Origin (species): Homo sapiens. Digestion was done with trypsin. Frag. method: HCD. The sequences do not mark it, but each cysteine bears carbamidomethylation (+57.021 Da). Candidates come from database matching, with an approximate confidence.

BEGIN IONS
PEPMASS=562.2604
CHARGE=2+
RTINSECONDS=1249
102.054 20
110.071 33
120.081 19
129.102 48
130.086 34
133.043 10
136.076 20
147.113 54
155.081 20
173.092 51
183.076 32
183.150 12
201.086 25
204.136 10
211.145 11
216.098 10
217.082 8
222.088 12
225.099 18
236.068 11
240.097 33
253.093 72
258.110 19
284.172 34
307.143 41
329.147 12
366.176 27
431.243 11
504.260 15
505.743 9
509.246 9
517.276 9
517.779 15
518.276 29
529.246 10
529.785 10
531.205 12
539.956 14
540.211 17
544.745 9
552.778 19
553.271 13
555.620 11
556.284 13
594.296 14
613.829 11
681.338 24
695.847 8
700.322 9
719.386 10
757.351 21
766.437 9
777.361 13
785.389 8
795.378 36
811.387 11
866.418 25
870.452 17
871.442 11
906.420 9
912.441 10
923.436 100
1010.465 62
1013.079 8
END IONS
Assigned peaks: 147.113: y1 +K | 284.172: y2 +H | 431.243: y3 +F | 518.276: y4 +S | 681.338: y5 +Y | 795.378: y6 +N | 866.418: y7 +A | 923.436: y8 +G | 1010.465: y9 +S | 505.743: y9²⁺ | 201.086: b2 +(ac)-AS | 258.110: b3 +G | 329.147: b4 +A | 129.102: y1-H2O | 130.086: y1-NH3 | 777.361: y6-H2O | 906.420: y8-NH3 | 183.076: b2-H2O | 240.097: b3-H2O | 173.092: a2 | 216.098: int. SGA | 110.071: Imm-H | 120.081: Imm-F | 136.076: Imm-Y
Interpretation: (ac)-ASGANYSFHK
Confidence: very high
Also possible: none in contention
PTMs: acetylation on the N-terminus | Elemental formula: C50H70N14O16 | Cleavages seen: 9 of 9 | Measured neutral mass: 1122.506 Da | Residues whose order the peaks leave open: none